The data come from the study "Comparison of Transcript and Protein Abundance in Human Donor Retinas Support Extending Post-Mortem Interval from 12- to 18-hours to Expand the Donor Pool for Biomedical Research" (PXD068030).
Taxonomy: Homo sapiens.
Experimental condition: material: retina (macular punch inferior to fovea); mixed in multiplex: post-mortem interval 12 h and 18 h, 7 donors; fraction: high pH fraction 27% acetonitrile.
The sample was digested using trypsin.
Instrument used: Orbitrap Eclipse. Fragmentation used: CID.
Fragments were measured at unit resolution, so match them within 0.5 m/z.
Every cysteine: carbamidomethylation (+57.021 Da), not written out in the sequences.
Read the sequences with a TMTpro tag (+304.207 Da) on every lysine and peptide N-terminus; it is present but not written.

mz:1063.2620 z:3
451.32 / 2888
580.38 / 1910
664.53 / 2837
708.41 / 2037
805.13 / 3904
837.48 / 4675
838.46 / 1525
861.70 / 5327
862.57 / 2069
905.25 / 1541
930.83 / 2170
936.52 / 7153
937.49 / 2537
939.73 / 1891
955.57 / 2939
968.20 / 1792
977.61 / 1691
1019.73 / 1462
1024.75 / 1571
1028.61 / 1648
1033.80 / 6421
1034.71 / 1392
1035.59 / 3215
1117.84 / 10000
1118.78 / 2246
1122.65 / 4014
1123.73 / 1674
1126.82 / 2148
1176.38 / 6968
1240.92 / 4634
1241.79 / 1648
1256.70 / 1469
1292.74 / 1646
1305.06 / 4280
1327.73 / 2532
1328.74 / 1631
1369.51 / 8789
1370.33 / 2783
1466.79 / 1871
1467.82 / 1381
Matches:
#1 AVDHIN[Deamidated]STIAPALISSGLSVVEQEK [0.90]
Error: +0.3 ppm
Intensity explained: 76%
Backbone bonds with an ion: 13 of 24
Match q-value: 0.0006
Protein match: Gamma-enolase (ENO2, P09104)
Position in protein: 65-89
Organism: Homo sapiens
Residues whose order the peaks leave open: A1-N6, S7-I9, P11-L13, G17-L18
What each peak is: 451.32 y1, 580.38 y2, 708.41 y3, 837.48 y4, 936.52 y5, 1035.59 y6, 1122.65 y7, 1292.74 y9, 1466.79 y11, 955.57 b6, 1256.70 b9, 1327.73 b10, 664.53 b10++, 805.13 b13++, 861.70 b14++, 1033.80 b18++, 1126.82 b20++, 1176.38 b21++, 1240.92 b22++, 1305.06 b23++, 1369.51 b24++, 939.73 b16-H2O++, 968.20 b17-H2O++, 1024.75 b18-H2O++, 905.25 b15++ or y23+++, 838.46 y4 isotope, 1123.73 y7 isotope, 1328.74 b10 isotope, 1467.82 y11 isotope